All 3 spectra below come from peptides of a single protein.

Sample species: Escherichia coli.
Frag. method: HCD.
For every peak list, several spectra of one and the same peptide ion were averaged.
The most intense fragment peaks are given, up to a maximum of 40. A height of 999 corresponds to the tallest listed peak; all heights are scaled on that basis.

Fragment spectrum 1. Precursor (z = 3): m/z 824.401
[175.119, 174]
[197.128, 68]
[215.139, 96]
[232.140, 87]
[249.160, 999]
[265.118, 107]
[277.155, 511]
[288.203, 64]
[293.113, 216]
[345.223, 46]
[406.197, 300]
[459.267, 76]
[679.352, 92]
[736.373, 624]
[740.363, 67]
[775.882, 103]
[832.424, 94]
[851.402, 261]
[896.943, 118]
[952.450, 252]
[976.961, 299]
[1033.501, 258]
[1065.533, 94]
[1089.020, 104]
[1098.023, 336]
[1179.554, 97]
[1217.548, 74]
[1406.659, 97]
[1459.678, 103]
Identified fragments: 175.119 y1 | 197.128 LT-H2O internal | 215.139 LT internal | 232.140 y2 | 249.160 a2 | 265.118 YE-CO internal | 277.155 b2 | 293.113 YE internal | 345.223 y3 | 406.197 b3 | 459.267 y4 | 679.352 y6 | 736.373 y7 | 740.363 y13 2+ | 775.882 y14 2+ | 832.424 y15 2+ | 851.402 y8 | 952.450 y9 | 976.961 y17 2+ | 1033.501 y18 2+ | 1065.533 y10 | 1089.020 y19-H2O 2+ | 1098.023 y19 2+ | 1179.554 y20 2+ | 1406.659 b11
ID: LYELC[+57.0215]EIAREELTN[+0.9840]GGYNIGR
How sure: almost certain

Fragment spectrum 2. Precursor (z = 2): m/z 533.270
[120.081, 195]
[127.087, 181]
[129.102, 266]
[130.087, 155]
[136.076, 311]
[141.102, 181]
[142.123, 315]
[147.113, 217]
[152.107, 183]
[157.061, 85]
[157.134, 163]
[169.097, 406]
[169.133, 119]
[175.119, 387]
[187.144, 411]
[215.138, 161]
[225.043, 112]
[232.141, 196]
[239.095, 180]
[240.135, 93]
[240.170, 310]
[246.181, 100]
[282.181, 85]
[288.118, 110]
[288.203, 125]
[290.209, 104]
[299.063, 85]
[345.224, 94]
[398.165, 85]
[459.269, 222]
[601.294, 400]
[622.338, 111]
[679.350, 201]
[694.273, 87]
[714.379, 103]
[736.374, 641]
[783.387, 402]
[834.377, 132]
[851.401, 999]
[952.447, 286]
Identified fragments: 136.076 imm(Y) | 175.119 y1 | 187.144 a2 | 215.138 b2 | 232.141 y2 | 345.224 y3 | 459.269 y4 | 679.350 y6 | 736.374 y7 | 851.401 y8 | 952.447 y9
ID: LTN[+0.9840]GGYNIGR
How sure: almost certain

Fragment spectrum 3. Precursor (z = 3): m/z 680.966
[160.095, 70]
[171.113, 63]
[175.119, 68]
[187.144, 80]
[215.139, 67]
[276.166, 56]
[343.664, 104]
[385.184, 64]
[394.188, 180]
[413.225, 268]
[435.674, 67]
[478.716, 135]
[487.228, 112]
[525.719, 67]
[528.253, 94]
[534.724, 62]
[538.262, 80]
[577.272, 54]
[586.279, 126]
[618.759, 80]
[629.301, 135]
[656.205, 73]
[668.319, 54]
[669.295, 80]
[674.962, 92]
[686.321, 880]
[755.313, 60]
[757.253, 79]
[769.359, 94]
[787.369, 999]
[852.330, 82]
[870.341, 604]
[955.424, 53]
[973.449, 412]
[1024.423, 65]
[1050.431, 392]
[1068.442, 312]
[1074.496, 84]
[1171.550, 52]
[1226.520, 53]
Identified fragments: 175.119 y1 | 187.144 a2 | 215.139 b2 | 276.166 y2 | 343.664 y6 2+ | 385.184 y7-H2O 2+ | 394.188 y7 2+ | 413.225 y3 | 435.674 b8 2+ | 478.716 y8-NH3 2+ | 487.228 y8 2+ | 525.719 b10-H2O 2+ | 528.253 y4 | 534.724 b10 2+ | 538.262 b5 | 577.272 b6-H2O | 586.279 y10 2+ | 618.759 b11-H2O 2+ | 629.301 y5 | 669.295 y6-NH3 | 674.962 precursor-H2O 3+ | 686.321 y6 | 755.313 b7 | 769.359 y7-H2O | 787.369 y7 | 852.330 b8-H2O | 870.341 b8 | 973.449 y8 | 1050.431 b10-H2O | 1068.442 b10 | 1074.496 y9 | 1171.550 y10
ID: LTADHGC[+57.0215]DPTWTGTDHTR
How sure: almost certain

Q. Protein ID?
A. Phosphopentomutase (deoB, P0A6K6).

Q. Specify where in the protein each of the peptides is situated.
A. LYELCEIAREELTNGGYNIGR (190-210), LTNGGYNIGR (201-210), LTADHGCDPTWTGTDHTR (344-361).

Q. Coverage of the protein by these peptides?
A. Coverage: 39 of 407 residues, 10%.